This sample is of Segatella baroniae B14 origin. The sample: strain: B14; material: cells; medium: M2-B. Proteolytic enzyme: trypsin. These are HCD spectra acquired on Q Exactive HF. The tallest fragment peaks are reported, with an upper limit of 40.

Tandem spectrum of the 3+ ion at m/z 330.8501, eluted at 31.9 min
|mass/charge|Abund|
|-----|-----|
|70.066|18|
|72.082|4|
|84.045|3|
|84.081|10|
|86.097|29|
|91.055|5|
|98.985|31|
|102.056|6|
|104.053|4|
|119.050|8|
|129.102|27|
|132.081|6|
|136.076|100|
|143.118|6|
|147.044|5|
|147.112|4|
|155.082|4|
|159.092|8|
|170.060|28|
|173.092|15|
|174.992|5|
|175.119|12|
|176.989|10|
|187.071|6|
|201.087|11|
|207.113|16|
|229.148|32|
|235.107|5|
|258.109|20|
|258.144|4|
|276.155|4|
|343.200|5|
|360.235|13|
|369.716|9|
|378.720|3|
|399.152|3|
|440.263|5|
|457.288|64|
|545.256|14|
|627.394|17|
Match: YAEGLPGKR (prob. 99%)
Monoisotopic mass: 989.5294 Da
Mass error: -1.0 ppm
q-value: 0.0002
Organism: Segatella baroniae
Precursor neutral mass: 989.528 Da
Stretches of unproven order: Y1-A2, G4-L5, G7-K8
Identified fragments:
70.066	immonium P
84.045	immonium E-H2O
84.081	immonium K-NH3
86.097	immonium L/I
102.056	immonium E
136.076	immonium Y
155.082	internal-PG
173.092	internal-AE-CO
175.119	y1
187.071	internal-EG
201.087	internal-AE
207.113	a2
229.148	y4 2+
235.107	b2
258.109	internal-AEG
360.235	y3
369.716	y7-H2O 2+
378.720	y7 2+
440.263	y4-NH3
457.288	y4
627.394	y6